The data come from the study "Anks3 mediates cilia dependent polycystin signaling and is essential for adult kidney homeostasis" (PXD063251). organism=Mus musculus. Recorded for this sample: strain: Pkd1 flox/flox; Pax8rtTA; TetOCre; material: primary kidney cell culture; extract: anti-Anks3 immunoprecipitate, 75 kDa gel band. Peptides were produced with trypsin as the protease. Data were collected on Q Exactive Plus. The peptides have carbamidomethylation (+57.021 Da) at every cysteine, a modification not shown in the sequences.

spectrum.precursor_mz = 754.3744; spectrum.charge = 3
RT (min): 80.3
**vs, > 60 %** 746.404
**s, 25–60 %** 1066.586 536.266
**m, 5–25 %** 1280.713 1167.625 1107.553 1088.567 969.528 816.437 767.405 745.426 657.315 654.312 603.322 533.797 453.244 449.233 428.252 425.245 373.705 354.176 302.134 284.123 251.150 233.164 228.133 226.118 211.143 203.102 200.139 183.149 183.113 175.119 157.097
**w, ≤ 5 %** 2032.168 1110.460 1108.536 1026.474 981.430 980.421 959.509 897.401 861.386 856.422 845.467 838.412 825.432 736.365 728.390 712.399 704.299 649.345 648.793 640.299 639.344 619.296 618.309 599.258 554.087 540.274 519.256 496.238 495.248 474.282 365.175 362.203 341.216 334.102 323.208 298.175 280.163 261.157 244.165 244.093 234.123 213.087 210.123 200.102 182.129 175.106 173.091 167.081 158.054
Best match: TTPGAQVSNLGM[+15.9949]ENVPLSSTNK
Confidence: 99%
PTMs: oxidation on M12
Molecular formula: C93H157N27O36S
Precursor error: +0.4 ppm
Intensity explained: 39%
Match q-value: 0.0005
From protein: Spermatogenesis-associated serine-rich protein 2 (Spats2, Q8K1N4)
Organism: Mus musculus
Neutral mass: 2260.101 Da
Residues the ladder does not order: P3-N9, L10-G11, N21-K22
Identified fragments:
y3-NH3^2	173.091
a2	175.106
b2	203.102
int(PGA)	226.118
y2	261.157
int(PLS-H2O)	280.163
int(PLS)	298.175
int(PGAQ)	354.176
y3	362.203
y7^2	373.705
y4	449.233
int(PGAQV)	453.244
y5	536.266
int(PGAQVS)	540.274
y11^2	618.309
y6	649.345
y7-H2O	728.390
y7	746.404
b9-H2O	838.412
y8	845.467
b9	856.422
y9	959.509
y10	1088.567
Likely interfering peptide: QVLTPSGLGVQPSPK, charge 2, m/z 754.43; its peaks: b2 228.133, y2 244.165, b3 341.216, y4 428.252, y7 712.399, y11 1066.586, y13 1280.713